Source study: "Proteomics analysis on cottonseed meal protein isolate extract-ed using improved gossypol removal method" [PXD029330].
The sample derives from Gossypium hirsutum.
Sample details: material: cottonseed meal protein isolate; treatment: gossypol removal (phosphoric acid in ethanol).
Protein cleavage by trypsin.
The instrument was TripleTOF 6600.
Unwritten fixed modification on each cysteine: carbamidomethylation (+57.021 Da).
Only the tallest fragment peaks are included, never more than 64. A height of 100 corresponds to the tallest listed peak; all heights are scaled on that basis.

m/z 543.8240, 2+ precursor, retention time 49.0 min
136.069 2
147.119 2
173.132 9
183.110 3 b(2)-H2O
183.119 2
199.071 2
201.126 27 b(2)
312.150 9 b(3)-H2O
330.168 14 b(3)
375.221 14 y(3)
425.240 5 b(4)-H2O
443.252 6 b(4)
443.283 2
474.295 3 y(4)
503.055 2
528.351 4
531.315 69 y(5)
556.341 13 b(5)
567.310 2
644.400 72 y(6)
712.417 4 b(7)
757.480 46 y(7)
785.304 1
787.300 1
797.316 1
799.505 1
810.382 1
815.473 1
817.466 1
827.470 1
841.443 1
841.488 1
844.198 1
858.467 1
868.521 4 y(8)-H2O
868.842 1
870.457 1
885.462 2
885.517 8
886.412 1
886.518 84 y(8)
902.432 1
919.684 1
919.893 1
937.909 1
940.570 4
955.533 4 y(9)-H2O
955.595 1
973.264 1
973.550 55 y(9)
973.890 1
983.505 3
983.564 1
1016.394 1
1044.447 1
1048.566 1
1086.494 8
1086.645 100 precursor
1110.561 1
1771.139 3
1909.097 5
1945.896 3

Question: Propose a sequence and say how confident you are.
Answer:
- LSELLGVEVK [99%]

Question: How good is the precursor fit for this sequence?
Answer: The calculated m/z comes out at 543.8239, for an error of +0.2 ppm.

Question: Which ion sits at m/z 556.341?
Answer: mz=556.341; ion=b(5); description=the first 5 residues (LSELL), charge 1+